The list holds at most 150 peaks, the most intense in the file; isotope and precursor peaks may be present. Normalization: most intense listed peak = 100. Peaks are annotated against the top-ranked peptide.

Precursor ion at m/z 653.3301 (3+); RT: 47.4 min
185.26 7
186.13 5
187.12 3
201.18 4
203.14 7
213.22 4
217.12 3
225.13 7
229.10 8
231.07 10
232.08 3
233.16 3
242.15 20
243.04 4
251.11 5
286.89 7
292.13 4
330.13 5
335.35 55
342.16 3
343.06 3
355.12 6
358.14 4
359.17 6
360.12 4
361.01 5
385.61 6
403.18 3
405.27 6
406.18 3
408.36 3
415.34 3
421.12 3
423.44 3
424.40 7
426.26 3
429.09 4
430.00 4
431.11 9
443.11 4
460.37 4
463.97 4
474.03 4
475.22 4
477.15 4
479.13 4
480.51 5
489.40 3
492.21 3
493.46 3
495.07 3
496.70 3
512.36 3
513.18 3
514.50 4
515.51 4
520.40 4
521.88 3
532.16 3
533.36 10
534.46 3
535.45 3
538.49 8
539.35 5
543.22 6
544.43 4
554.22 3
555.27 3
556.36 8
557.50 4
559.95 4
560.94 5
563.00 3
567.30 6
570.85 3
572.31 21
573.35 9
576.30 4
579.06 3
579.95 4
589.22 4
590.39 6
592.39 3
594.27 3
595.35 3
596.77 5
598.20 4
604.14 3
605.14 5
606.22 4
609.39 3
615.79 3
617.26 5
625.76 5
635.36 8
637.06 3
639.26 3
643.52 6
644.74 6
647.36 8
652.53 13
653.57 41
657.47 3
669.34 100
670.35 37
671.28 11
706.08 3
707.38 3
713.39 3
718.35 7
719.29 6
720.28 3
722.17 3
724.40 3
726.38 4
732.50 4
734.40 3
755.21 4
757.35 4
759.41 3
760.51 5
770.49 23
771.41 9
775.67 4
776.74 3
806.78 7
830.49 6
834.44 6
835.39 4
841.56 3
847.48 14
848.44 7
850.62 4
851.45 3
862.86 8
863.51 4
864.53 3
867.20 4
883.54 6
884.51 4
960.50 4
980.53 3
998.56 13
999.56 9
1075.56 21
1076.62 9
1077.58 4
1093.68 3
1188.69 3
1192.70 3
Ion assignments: 572.31 = y4, 669.34 = y5 +P, 335.35 = y5^2, 770.49 = y6 +T, 883.54 = y7 +L, 998.56 = y8 +D, 242.15 = b2 +IQ, 405.27 = b3 +Y, 533.36 = b4 +Q, 590.39 = b5 +G, 718.35 = b6 +Q, 847.48 = b7 +E, 960.50 = b8 +I, 1075.56 = b9 +D, 538.49 = b9^2, 1188.69 = b10 +L, 647.36 = parent-H2O^3, 534.46 = b4 13C, 670.35 = y5 13C, 771.41 = y6 13C, 848.44 = b7 13C, 884.51 = y7 13C, 999.56 = y8 13C, 1076.62 = b9 13C
Matches:
1. IQYQGQEIDLTPPWNR	99%
Molecular formula: C88H132N24O27; Share of listed intensity explained: 41%; Bond coverage: 11 of 15; Source protein: Lysine--tRNA ligase (lysS, B8I5W4); Protein positions: 306-321; Taxon: Ruminiclostridium cellulolyticum; Precursor neutral mass: 1956.968 Da

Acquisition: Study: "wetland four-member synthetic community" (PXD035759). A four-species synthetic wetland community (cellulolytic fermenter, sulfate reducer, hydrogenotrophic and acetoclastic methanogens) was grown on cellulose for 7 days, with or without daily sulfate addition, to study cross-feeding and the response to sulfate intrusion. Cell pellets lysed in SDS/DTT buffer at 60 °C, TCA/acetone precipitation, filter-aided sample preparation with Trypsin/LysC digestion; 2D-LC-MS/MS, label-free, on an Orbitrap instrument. Sample details: organism: Ruminiclostridium cellulolyticum + Desulfovibrio vulgaris + Methanospirillum hungatei + Methanosaeta concilii; strain: H10 + Hildenborough + JF-1 + GP6; material: cells (quad-culture cell pellet); medium: modified VM medium with 10 g/L cellulose. The protein sample was treated with trypsin for digestion. For these measurements the instrument was LTQ Orbitrap Elite and fragmentation was done by HCD. Low-resolution MS/MS; allow 0.5 m/z on fragment masses.